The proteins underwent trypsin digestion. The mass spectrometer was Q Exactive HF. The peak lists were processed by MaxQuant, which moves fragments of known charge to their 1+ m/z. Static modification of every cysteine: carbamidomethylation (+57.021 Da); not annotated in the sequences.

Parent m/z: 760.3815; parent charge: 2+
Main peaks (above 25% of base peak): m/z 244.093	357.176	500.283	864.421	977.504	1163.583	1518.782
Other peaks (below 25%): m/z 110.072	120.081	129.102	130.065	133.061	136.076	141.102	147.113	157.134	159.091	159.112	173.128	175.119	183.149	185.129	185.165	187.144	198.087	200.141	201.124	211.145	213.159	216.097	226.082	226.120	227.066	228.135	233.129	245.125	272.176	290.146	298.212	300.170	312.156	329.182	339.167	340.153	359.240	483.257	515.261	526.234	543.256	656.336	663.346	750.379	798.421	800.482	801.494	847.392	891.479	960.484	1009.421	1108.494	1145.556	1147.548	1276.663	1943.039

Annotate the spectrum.
y1 +R 175.12
y2 +D 290.15
y4 +PL 500.28
y5 +Y 663.35
y6 +S 750.38
y7 +N 864.42
y8 +I 977.50
y9 +W 1163.58
y10 +L 1276.66
b2 +DQ 244.09
b3 +L 357.18
b4 +W 543.26
b5 +I 656.34
y4-17 483.26
y7-17 847.39
y8-17 960.48
b2-18 226.08
b2-17 227.07
b3-18 339.17
b3-17 340.15
b4-17 526.23
a2 216.10
a3 329.18
a4 515.26
int. PL-28 183.15
int. IN-28 200.14
int. PL 211.15
int. IN 228.14
int. LW-28 272.18
int. LW 300.17
immonium Y 136.08
immonium W 159.09

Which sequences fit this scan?
DQLWINSYPLDR (prob. 99%)